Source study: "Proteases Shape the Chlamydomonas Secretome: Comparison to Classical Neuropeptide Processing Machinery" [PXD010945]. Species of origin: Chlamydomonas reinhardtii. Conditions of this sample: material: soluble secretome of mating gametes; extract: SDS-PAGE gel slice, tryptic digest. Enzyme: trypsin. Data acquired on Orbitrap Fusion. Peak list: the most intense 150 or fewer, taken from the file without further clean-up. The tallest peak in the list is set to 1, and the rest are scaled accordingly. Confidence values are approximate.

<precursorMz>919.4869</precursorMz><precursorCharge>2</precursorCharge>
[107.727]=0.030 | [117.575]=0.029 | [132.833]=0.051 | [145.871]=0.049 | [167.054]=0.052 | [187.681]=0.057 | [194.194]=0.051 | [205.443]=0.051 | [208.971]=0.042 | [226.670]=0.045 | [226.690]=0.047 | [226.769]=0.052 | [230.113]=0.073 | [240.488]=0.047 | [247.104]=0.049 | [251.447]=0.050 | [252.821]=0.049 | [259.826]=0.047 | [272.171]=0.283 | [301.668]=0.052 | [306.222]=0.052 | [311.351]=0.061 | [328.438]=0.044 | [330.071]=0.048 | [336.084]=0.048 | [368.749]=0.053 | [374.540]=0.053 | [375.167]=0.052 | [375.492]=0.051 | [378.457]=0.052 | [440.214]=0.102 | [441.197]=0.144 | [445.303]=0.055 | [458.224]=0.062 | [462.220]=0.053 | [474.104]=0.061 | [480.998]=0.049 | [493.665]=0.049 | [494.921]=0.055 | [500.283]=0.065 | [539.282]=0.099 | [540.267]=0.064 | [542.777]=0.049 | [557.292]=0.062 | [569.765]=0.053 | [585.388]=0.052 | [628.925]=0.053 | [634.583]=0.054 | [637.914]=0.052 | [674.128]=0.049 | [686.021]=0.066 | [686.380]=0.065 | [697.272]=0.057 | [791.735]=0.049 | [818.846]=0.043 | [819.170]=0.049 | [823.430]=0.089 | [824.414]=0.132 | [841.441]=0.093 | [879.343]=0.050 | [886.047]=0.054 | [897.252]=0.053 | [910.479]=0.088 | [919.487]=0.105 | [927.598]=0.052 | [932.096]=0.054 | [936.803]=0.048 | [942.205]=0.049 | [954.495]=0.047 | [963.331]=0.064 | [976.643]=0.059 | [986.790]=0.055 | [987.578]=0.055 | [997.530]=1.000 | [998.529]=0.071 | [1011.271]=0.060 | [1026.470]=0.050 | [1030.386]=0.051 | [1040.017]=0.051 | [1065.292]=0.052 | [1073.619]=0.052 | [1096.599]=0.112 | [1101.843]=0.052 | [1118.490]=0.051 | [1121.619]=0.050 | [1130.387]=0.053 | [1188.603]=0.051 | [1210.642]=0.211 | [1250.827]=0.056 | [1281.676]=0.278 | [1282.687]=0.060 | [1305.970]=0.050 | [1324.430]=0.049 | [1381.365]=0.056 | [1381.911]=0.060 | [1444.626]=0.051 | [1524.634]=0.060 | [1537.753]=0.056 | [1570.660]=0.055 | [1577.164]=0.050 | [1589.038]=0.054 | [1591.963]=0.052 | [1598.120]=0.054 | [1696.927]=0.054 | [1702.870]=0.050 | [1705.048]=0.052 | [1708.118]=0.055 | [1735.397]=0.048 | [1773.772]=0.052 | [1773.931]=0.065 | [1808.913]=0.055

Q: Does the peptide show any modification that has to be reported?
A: Negative.

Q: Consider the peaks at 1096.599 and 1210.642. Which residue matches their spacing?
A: A residue mass of 114.043, that of asparagine (N), matches the observed gap of 114.043.

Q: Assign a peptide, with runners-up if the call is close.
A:
#1 QTLDVANVPVDSVVEPR [99%]

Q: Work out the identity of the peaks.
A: b2 230.113, y2 272.171, b4-H2O 440.214, b4-NH3 441.197, b4 458.224, y4 500.283, b5-H2O 539.282, b5-NH3 540.267, b5 557.292, y6 686.380, b8-H2O 823.430, b8-NH3 824.414, b8 841.441, precursor-H2O^2+ 910.479, precursor^2+ 919.487, y9 997.530, y9 iso1 998.529, y10 1096.599, y11 1210.642, y12 1281.676, y12 iso1 1282.687

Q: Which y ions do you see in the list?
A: y2, y4, y6, y9, y10, y11 and y12.

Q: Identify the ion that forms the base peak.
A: The ion observed at m/z 997.530 is y9. It represents the last 9 residues (PVDSVVEPR), charge 1+.

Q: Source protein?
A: 1,4-alpha-glucan branching enzyme (CHLRE_10g444700v5, A0A2K3DAR1), residues 52 to 68.